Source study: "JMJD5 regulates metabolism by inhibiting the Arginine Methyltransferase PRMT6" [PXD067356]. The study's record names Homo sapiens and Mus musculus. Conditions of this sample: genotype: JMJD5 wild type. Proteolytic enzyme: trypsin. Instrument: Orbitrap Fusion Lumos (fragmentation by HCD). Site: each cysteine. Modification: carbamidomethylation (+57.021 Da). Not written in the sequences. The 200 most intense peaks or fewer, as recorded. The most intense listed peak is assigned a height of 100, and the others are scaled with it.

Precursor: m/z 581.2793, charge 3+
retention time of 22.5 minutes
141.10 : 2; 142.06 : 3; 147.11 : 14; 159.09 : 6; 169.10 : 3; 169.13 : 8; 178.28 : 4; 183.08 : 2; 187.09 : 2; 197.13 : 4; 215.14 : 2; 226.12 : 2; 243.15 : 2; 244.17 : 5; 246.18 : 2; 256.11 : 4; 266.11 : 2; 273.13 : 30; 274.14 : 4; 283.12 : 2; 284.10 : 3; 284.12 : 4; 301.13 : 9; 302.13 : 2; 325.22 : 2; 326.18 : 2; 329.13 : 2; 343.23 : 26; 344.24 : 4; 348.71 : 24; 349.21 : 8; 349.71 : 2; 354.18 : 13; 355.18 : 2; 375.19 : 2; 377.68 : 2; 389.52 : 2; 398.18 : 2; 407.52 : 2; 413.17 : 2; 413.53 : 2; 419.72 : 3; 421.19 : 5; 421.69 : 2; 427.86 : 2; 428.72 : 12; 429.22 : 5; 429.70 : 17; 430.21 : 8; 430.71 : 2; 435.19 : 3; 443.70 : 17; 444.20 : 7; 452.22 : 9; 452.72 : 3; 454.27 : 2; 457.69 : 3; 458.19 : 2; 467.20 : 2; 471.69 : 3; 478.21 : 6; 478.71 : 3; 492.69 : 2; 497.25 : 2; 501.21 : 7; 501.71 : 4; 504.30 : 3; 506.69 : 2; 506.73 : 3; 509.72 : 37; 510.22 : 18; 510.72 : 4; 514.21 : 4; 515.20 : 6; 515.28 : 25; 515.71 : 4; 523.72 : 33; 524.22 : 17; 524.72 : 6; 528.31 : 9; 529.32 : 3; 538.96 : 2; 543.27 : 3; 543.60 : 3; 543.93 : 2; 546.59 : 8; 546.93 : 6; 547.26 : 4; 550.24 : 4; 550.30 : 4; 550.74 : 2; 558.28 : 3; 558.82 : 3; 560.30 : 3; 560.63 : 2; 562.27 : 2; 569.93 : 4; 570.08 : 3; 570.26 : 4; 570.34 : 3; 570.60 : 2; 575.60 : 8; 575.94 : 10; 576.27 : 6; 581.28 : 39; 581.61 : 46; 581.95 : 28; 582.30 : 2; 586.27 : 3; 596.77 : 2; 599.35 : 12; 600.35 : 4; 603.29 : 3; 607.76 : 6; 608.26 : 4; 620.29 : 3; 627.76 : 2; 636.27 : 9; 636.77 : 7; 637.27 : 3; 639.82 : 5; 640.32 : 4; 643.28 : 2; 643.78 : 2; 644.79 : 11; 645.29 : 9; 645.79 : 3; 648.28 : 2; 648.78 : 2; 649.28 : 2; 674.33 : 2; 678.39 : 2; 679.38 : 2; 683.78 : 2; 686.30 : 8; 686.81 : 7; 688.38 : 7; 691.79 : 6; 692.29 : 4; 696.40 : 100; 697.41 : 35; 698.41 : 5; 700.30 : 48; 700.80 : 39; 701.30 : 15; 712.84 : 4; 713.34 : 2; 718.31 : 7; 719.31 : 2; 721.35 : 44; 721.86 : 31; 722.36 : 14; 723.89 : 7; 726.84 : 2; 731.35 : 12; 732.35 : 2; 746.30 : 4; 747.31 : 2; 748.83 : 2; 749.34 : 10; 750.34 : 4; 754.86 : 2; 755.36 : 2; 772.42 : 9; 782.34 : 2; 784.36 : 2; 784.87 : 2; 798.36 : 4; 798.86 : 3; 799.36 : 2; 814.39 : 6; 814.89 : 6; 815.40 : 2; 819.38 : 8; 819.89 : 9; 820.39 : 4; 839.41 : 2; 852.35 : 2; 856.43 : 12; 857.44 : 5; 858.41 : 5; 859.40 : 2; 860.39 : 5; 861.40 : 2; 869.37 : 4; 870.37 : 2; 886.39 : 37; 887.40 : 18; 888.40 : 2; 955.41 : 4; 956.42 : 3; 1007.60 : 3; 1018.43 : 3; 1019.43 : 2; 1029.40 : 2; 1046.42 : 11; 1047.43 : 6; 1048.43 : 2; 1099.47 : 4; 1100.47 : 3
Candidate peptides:
- NWYREHCPAGQPVK (0.99)
Chemical formula: C77H112N24O21S | Mass error: +0.4 ppm | Share of listed intensity explained: 69% | Observed mass: 1740.816 Da | Stretches of unproven order: none
Ions assigned: int(PA-CO) = 141.10, y1 = 147.11, imm(W) = 159.09, int(PA) = 169.10, int(PV-CO) = 169.13, int(PV) = 197.13, int(QP) = 226.12, y2 = 246.18, a2 = 273.13, a2 isotope = 274.14, b2-H2O = 283.12, b2-NH3 = 284.10, b2 = 301.13, b2 isotope = 302.13, y3-H2O = 325.22, int(CPA) = 329.13, y3 = 343.23, y3 isotope = 344.24, y7^2+ = 348.71, y7^2+ isotope = 349.21, y7^2+ 2nd isotope = 349.71, int(PAGQ) = 354.18, int(PAGQ) isotope = 355.18, y8^2+ = 428.72, y8^2+ isotope = 429.22, b6-NH3^2+ = 435.19, b6^2+ = 443.70, b6^2+ isotope = 444.20, y4-NH3 = 454.27, y9^2+ = 497.25, b7-NH3^2+ = 515.20, b7-NH3^2+ isotope = 515.71, b7^2+ = 523.72, b7^2+ isotope = 524.22, b7^2+ 2nd isotope = 524.72, y5 = 528.31, y5 isotope = 529.32, y13^3+ = 543.27, y13^3+ isotope = 543.60, y13^3+ 2nd isotope = 543.93, int(PAGQPV) = 550.30, precursor-NH3^3+ = 575.60, precursor-NH3^3+ isotope = 575.94, precursor-NH3^3+ 2nd isotope = 576.27, precursor^3+ = 581.28, precursor^3+ isotope = 581.61, precursor^3+ 2nd isotope = 581.95, int(YREH) = 586.27, y6 = 599.35, y6 isotope = 600.35, b9^2+ = 607.76, b9^2+ isotope = 608.26, b4 = 620.29, b10-NH3^2+ = 627.76, b10^2+ = 636.27, b10^2+ isotope = 636.77, b10^2+ 2nd isotope = 637.27, y11^2+ = 639.82, y11^2+ isotope = 640.32, y7-NH3 = 679.38, b11-NH3^2+ = 691.79, b11-NH3^2+ isotope = 692.29, y7 = 696.40, y7 isotope = 697.41, y7 2nd isotope = 698.41, b11^2+ = 700.30, b11^2+ isotope = 700.80, b11^2+ 2nd isotope = 701.30, y12-NH3^2+ = 712.84, y12-NH3^2+ isotope = 713.34, y12^2+ = 721.35, y12^2+ isotope = 721.86, y12^2+ 2nd isotope = 722.36, b12^2+ = 748.83, b5 = 749.34, b5 isotope = 750.34, b13^2+ = 798.36, b13^2+ isotope = 798.86, b13^2+ 2nd isotope = 799.36, y13^2+ = 814.39, y13^2+ isotope = 814.89, y13^2+ 2nd isotope = 815.40, y8-NH3 = 839.41, y8 = 856.43, y8 isotope = 857.44, a6 = 858.41, a6 isotope = 859.40, b6-NH3 = 869.37, b6-NH3 isotope = 870.37, b6 = 886.39, b6 isotope = 887.40, b6 2nd isotope = 888.40, a7 = 1018.43, a7 isotope = 1019.43, b7-NH3 = 1029.40, b7 = 1046.42, b7 isotope = 1047.43, b7 2nd isotope = 1048.43